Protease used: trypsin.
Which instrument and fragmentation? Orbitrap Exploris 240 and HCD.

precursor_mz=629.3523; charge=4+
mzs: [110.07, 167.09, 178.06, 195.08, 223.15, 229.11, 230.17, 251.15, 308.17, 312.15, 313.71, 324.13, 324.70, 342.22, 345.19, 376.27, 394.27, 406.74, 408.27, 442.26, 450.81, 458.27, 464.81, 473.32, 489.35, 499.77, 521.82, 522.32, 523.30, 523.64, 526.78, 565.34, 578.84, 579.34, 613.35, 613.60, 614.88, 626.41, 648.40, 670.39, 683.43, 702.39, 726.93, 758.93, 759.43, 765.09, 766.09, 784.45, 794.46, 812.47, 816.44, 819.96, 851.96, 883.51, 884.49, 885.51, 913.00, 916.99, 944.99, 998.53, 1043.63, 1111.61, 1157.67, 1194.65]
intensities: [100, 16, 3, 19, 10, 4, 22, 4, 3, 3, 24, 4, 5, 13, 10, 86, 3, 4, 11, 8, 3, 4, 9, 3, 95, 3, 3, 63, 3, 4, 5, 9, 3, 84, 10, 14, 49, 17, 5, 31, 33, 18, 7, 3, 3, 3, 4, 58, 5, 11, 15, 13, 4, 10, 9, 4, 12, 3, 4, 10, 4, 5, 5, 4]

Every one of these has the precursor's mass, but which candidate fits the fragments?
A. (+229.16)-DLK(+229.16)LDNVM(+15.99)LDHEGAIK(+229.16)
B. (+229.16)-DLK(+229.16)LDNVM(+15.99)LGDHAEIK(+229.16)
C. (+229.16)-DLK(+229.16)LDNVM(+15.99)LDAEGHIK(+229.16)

C
Counting the matched b and y ions gives 18 for A, 15 for B and 26 for C.

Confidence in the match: 99%
Fragment assignments:
110.07	imm(H)
167.09	int. GH-CO
195.08	int. GH
223.15	int. HI-CO
229.11	int. LD
230.17	cleaved tag
251.15	int. HI
308.17	int. GHI
313.71	y3++
324.13	int. EGH
342.22	y4++
345.19	b1
376.27	y1
406.74	y5++
408.27	b3++
442.26	y6++
458.27	b2
464.81	b4++
489.35	y2
499.77	y7++
522.32	b5++
579.34	b6++
613.35	precursor-CH4SO++++
613.60	precursor-CH4SO++++ isotope
626.41	y3
683.43	y4
702.39	b8++
758.93	b9++
759.43	b9++ isotope
794.46	y5-H2O
812.47	y5
816.44	b10++
851.96	b11++
883.51	y6
944.99	b13++
998.53	y7
1043.63	b5
1111.61	y8
1157.67	b6
1194.65	y9-CH4SO